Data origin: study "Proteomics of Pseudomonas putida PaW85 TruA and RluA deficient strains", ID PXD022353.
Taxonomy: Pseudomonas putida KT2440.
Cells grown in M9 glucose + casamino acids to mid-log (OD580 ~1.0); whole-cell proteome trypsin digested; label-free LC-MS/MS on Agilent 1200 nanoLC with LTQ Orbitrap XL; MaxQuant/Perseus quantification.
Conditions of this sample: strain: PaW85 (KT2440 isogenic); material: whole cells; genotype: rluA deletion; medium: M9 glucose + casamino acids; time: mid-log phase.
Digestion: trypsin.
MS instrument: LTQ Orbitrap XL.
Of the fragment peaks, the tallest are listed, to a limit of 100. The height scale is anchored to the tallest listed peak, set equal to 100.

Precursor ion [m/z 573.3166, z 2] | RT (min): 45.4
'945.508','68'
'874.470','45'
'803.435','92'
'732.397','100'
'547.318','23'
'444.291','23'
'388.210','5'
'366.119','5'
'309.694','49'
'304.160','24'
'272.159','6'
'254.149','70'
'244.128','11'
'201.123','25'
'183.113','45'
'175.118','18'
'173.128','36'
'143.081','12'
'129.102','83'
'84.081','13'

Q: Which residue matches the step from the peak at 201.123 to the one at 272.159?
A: The spacing comes out at 71.036. That corresponds to alanine (A), residue mass 71.037.

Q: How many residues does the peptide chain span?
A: Its length is 12 residues.

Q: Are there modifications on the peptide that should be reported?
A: The answer is no.

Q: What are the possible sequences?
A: VTAAAGQSTLAR, 99%

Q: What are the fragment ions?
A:
143.081  int(AA)
173.128  a2
175.118  y1
183.113  b2-H2O
201.123  b2
244.128  int(TAA)
254.149  b3-H2O
272.159  b3
547.318  y5
732.397  y7
803.435  y8
874.470  y9
945.508  y10

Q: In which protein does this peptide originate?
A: P-type Zn(2+) transporter (cadA-III, Q88CP1), residues 328 to 339.